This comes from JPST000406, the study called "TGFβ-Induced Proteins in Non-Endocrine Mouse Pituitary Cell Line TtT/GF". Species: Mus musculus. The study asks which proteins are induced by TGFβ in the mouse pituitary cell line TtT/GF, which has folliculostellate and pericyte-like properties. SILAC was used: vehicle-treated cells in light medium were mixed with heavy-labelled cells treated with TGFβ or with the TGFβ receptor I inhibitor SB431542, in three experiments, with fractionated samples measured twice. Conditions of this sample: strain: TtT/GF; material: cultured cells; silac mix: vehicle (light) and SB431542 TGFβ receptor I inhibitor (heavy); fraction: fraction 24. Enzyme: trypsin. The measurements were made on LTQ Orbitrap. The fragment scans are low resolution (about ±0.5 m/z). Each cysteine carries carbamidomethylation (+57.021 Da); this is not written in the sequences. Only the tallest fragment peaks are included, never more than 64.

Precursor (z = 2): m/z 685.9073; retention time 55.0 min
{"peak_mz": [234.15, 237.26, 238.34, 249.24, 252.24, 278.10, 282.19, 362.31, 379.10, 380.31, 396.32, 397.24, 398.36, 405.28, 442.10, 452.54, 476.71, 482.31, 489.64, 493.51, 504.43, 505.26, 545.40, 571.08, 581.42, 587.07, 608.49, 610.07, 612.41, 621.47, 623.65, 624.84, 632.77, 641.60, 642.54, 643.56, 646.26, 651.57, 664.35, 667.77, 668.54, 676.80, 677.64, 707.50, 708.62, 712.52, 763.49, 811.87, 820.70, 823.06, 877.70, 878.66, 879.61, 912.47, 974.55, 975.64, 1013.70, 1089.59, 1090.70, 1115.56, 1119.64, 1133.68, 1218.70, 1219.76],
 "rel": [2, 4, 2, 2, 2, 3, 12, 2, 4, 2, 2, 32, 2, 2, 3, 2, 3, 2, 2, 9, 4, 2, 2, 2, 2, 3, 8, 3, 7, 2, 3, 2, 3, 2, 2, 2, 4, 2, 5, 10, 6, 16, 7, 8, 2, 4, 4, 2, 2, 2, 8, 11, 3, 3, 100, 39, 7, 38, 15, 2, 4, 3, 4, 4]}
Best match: FK[Label:13C(6)]DPGLVDQLVK[Label:13C(6)] (prob. 0.99)
Theoretical neutral mass: 1369.8008 Da
Precursor mass error: -0.6 ppm
Share of listed intensity explained: 75%
Bond coverage: 9 of 11
Source protein: Serine--tRNA ligase, cytoplasmic (Sars1, P26638)
Location: 27-38
Species: Mus musculus
Order taken from the database: G5-L6, Q9-L10
Assigned peaks:
252.24  y2
493.51  y4
608.49  y5
707.50  y6
877.70  y8
974.55  y9
1089.59  y10
545.40  y10 2+
612.41  y11 2+
282.19  b2
397.24  b3
664.35  b6
763.49  b7
878.66  b8
1119.64  b10
1218.70  b11
379.10  b3-H2O
646.26  b6-H2O
676.80  precursor-H2O 2+
398.36  b3 isotope
708.62  y6 isotope
879.61  b8 isotope
975.64  y9 isotope
1090.70  y10 isotope